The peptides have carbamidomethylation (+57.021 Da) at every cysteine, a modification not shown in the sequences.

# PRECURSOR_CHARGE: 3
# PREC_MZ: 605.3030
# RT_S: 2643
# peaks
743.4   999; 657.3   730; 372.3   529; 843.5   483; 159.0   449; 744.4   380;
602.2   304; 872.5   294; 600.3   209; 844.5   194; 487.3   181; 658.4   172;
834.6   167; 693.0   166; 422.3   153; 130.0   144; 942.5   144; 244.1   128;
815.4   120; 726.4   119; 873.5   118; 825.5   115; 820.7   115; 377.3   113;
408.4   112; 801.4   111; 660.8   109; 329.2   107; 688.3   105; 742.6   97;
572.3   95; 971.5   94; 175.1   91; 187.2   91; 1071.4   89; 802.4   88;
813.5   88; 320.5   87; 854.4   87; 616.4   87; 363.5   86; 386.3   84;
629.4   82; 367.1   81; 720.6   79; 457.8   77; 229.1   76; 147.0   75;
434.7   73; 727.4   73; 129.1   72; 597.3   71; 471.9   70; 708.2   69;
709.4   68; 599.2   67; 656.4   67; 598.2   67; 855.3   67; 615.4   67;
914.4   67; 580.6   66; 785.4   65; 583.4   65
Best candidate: RGDGTIGWVEPQRGGTAG 0.99
Modifications: none
Theoretical neutral mass: 1812.8867 Da
Share of listed intensity explained: 64%
Neutral mass: 1812.887 Da
Residues whose order the peaks leave open: R1-D3, P11-T16, A17-G18
Matched peaks:
147.0	y2+
159.0	Imm-W
244.1	b5++
329.2	b3+
372.3	y8++
386.3	b4+
422.3	b8++
471.9	b9++
487.3	b5+
572.3	a6+
583.4	b6-NH3+
600.3	b6+
629.4	y7-NH3+ or a7+
657.3	b7+
658.4	b7+ iso1
743.4	y8+
744.4	y8+ iso1
825.5	b8-H2O+ or b16-H2O++
834.6	b16++
843.5	b8+
844.5	b8+ iso1
854.4	y9-H2O+
872.5	y9+
873.5	y9+ iso1
942.5	b9+
971.5	y10+
1071.4	b10+

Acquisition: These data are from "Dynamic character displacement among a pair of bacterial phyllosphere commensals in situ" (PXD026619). The study's record names Rhizobium sp. Leaf68 and Sphingomonas sp. Leaf257. Proteolysis: trypsin. The fragmentation method was HCD, and the measurements were made on Orbitrap Fusion. Low-resolution MS/MS; allow 0.5 m/z on fragment masses.